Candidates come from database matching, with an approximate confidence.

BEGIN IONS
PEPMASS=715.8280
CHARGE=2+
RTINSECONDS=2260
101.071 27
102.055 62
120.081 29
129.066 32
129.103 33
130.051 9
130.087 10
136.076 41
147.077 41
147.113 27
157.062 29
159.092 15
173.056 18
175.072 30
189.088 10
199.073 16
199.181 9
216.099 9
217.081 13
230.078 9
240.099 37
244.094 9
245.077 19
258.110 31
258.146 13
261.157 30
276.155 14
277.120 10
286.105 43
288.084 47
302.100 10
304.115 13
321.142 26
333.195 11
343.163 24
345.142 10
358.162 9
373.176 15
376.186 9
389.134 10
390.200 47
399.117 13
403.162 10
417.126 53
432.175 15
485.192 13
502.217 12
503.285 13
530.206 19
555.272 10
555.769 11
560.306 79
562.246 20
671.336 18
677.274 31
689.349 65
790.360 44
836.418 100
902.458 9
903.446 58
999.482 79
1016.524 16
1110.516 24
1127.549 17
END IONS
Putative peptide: SSEQYFEGLNEK, 0.99
Calculated mass: 1429.6361 Da | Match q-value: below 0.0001 | Order not fixed by the main ion series: none
What each peak is:
  101.07 imm Q
  102.06 imm E
  120.08 imm F
  129.10 y1-H2O
  130.09 y1-NH3
  136.08 imm Y
  147.08 a2
  147.11 y1
  157.06 b2-H2O
  175.07 b2
  189.09 SE-CO internal
  199.07 SE-H2O internal
  216.10 NE-CO internal
  217.08 SE internal
  240.10 EQ-H2O internal
  244.09 NE internal
  258.11 EQ internal
  258.15 y2-H2O
  276.16 y2
  277.12 FE internal
  286.11 b3-H2O
  304.12 b3
  345.14 SEQ internal
  373.18 y3-NH3
  390.20 y3
  432.18 b4
  503.29 y4
  555.27 y9-H2O 2+
  555.77 y9-H2O 2+ M+1
  560.31 y5
  671.34 y6-H2O
  689.35 y6
  836.42 y7
  999.48 y8
  1110.52 y9-NH3
  1127.55 y9

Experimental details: The sample derives from Saccharomyces cerevisiae. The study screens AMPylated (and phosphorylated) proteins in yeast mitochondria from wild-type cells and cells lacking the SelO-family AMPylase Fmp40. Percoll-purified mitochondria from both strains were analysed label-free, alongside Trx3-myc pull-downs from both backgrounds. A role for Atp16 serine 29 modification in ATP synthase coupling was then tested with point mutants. Experimental condition: material: mitochondria; genotype: wild type; method: Orbitrap Exploris 480, DDA positive mode. The digesting enzyme was trypsin. Fragmentation: HCD.